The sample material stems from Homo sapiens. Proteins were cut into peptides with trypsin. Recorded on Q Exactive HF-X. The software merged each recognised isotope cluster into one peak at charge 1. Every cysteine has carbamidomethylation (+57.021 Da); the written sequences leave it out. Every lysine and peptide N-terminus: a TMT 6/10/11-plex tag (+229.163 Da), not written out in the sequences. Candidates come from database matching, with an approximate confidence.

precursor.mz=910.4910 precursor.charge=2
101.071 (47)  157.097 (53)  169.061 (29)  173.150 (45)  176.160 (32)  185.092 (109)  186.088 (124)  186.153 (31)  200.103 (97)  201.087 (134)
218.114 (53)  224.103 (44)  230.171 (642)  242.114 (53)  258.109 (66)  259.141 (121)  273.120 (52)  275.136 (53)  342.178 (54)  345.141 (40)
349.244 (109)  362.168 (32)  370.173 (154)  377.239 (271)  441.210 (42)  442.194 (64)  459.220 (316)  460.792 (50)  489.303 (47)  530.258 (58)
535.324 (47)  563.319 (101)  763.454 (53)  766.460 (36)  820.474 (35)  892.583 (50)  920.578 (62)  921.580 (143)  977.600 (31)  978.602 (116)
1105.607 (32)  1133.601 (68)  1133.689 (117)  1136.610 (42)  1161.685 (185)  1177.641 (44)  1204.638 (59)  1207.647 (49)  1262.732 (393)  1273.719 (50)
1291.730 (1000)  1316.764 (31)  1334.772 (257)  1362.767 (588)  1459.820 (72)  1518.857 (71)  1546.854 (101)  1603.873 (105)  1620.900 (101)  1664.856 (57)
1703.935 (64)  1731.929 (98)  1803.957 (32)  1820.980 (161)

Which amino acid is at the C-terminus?
A = alanine.

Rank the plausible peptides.
FWKGPSEAPSGQA
Probability: 99%

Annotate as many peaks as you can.
y_2 +QA = 218.11, y_3 +G = 275.14, y_4 +S = 362.17, y_5 +P = 459.22, y_6 +A = 530.26, b_1 +F = 377.24, b_2 +W = 563.32, b_3 +K = 920.58, b_4 +G = 977.60, b_6 +PS = 1161.69, y_2-H2O = 200.10, y_2-NH3 = 201.09, y_3-NH3 = 258.11, y_4-NH3 = 345.14, y_5-H2O = 441.21, y_5-NH3 = 442.19, a_1 = 349.24, a_2 = 535.32, a_3 = 892.58, a_6 = 1133.69, int. GPS-H2O = 224.10, int. GPS = 242.11, int. SGQ = 273.12, int. PSGQ = 370.17, Q immonium = 101.07, whole tag = 230.17